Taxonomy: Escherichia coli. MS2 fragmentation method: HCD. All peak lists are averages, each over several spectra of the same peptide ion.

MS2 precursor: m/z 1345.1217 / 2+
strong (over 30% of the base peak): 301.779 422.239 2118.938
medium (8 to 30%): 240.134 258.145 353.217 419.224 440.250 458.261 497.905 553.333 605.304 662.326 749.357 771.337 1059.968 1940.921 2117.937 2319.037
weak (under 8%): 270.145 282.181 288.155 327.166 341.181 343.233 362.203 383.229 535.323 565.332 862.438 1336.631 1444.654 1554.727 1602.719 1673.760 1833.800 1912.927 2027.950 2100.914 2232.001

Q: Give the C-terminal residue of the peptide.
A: K = lysine.

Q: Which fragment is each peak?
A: 2118.938 [y20], 419.224 [y4], 749.357 [y7], 440.250 [b5-H2O], 258.145 [b3], 1940.921 [b19], 353.217 [b4-H2O], 240.134 [b3-H2O], 662.326 [y6], 553.333 [b6-H2O], 2319.037 [y22], 1059.968 [y20²⁺], 605.304 [y5], 458.261 [b5], 1336.631 [precursor-NH3²⁺], 1833.800 [y17], 1912.927 [a19], 2100.914 [y20-H2O], 362.203 [y3], 2232.001 [y21], 1602.719 [y15], 2027.950 [b20], 1444.654 [y13], 288.155 [int(SIS)], 862.438 [y8], 1673.760 [y16], 270.145 [int(SIS-H2O)]

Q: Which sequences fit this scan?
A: VASISLPTSC[+57.0215]ASAGT[+79.9663]QCLISGWGNTK, 0.90; else VASISLPTSC[+57.0215]AS[+79.9663]AGTQCLISGWGNTK, 0.05
Too few site-determining ions to place the modification firmly.

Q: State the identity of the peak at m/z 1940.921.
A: At m/z 1940.921 the ion is b19, which denotes the first 19 residues (VASISLPTSCASAGTQCLI), charge 1+.

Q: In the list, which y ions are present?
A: y3, y4, y5, y6, y7, y8, y13, y15, y16, y17, y20, y21 and y22.

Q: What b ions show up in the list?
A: b3, b5, b19 and b20.